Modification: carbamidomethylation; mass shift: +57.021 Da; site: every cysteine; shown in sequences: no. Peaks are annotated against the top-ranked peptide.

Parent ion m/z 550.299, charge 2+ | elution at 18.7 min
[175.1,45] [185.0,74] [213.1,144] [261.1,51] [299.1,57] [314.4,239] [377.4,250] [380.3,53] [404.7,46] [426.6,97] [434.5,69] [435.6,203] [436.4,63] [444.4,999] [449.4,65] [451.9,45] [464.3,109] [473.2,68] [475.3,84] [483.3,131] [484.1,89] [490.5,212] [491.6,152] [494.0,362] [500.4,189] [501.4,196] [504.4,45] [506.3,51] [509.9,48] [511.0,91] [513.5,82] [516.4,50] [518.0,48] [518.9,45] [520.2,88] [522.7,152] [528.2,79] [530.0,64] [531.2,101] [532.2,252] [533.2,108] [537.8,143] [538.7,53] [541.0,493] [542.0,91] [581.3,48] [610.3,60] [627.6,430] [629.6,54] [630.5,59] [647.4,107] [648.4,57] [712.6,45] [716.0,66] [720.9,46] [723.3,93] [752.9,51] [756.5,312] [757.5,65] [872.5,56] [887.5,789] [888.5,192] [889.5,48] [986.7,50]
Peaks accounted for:
175.1 → y1
377.4 → y3
490.5 → y4
627.6 → y5
314.4 → y5++
756.5 → y6
887.5 → y7
444.4 → y7++
986.7 → y8
494.0 → y8++
213.1 → b2
723.3 → b6
541.0 → prec-H2O++
757.5 → y6 isotope
888.5 → y7 isotope
Likeliest peptide: IVMEHITTR, probability 99%
Modifications: none
Backbone bonds with an ion: 7 of 8

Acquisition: Recorded for this sample: organism: Thraustochytrium sp; strain: ATCC 26185; material: cells; treatment: NaCl 0 g/L. Digestion of the proteins employed trypsin. The spectra were recorded with CID fragmentation. MS2 resolution: low (0.5 m/z tolerance).